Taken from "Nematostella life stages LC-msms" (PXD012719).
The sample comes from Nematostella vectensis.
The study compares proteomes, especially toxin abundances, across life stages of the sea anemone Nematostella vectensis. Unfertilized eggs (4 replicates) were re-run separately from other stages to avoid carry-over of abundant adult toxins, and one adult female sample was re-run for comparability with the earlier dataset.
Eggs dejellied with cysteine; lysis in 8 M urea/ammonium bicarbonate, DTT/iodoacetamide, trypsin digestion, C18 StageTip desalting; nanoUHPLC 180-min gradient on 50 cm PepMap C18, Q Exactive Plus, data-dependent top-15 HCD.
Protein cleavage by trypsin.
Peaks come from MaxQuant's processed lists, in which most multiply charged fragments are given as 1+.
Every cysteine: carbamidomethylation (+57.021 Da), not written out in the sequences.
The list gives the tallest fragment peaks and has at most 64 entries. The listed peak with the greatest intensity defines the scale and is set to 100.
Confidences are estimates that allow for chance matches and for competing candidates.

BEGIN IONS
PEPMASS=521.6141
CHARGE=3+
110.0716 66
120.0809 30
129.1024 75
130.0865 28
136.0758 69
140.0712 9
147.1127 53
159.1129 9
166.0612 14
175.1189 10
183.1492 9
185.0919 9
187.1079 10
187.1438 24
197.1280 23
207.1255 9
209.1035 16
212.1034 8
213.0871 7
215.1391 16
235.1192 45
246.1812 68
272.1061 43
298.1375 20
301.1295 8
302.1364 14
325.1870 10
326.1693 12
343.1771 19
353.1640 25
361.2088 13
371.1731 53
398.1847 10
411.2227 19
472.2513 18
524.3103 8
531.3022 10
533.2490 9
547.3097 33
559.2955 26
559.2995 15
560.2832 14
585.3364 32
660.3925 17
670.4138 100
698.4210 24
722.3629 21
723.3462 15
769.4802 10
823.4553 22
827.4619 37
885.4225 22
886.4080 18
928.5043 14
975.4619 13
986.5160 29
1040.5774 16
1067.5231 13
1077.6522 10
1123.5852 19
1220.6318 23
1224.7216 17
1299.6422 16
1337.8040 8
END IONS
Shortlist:
1. QTIPHYYLSVDVK	near certain
PTMs: none; Formula: C73H111N17O21; Calculated mass: 1561.8140 Da; Matched intensity: 57%; Backbone bonds with an ion: 9 of 12; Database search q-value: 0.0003; From protein: Acetyltransferase component of pyruvate dehydrogenase complex (NEMVEDRAFT_v1g227398, A7SQK2); Taxon: Nematostella vectensis; Observed mass: 1561.820 Da; Stretches of unproven order: Q1-I3, S9-V10
Matched peaks: 129.1024: y1-18; 136.0758: Imm-Y; 246.1812: y2; 110.0716: Imm-H; 147.1127: y1; 235.1192: internal PH; 547.3097: y5; 986.5160: y8; 130.0865: y1-17; 187.1438: internal TI-28; 1220.6318: y10; 197.1280: internal TI-18; 885.4225: b7-18; 823.4553: y7; 722.3629: b6-18; 1123.5852: y9; 886.4080: b7-17; 660.3925: y6; 1299.6422: b11-18; 215.1391: internal TI; 559.2995: b5-18; 723.3462: b6-17; 302.1364: internal SVD; 560.2832: b5-17; 361.2088: y3; 326.1693: b3-17; 187.1079: internal SV; 325.1870: b3-18; 398.1847: internal PHY; 159.1129: internal SV-28; 207.1255: internal PH-28; 212.1034: b2-18; 301.1295: internal HY; 213.0871: b2-17